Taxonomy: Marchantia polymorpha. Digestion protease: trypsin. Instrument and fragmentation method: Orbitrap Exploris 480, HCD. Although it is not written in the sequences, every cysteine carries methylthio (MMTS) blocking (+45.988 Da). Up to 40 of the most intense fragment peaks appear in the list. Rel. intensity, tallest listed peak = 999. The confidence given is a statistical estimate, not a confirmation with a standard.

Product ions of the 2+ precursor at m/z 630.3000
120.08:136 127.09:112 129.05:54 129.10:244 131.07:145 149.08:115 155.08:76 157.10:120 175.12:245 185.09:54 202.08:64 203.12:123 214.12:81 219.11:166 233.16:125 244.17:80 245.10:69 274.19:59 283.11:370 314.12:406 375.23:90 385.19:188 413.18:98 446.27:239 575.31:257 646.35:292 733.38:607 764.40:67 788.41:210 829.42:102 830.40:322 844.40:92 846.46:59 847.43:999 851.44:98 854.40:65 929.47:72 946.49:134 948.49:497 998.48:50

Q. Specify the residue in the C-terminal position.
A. Arginine, written R.

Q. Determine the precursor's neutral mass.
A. Evaluating 2 × (m/z − 1.00728) gives 1258.585 Da.

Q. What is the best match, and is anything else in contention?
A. (pyro)-QAMVNSAEATVR
Confidence in the match: fairly high

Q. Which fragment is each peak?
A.
| m/z | ion |
|---|---|
| 847.43 | y8+ |
| 733.38 | y7+ |
| 314.12 | b3+ |
| 830.40 | y8-NH3+ |
| 646.35 | y6+ |
| 575.31 | y5+ |
| 175.12 | y1+ |
| 446.27 | y4+ |
| 385.19 | a4+ |
| 946.49 | y9+ |
| 829.42 | y8-H2O+ |
| 413.18 | b4+ |
| 375.23 | y3+ |
| 214.12 | internal VN |
| 155.08 | a2+ |
| 929.47 | y9-NH3+ |
| 202.08 | internal NS |
| 274.19 | y2+ |

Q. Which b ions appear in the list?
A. b3 and b4.

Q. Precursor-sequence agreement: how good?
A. Referenced to the computed m/z of 630.3061, the error is -9.6 ppm.

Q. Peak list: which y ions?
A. y1, y2, y3, y4, y5, y6, y7, y8 and y9.

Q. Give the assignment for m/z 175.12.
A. Assignment for m/z 175.12: y1+, i.e. the last residue (R), charge 1+.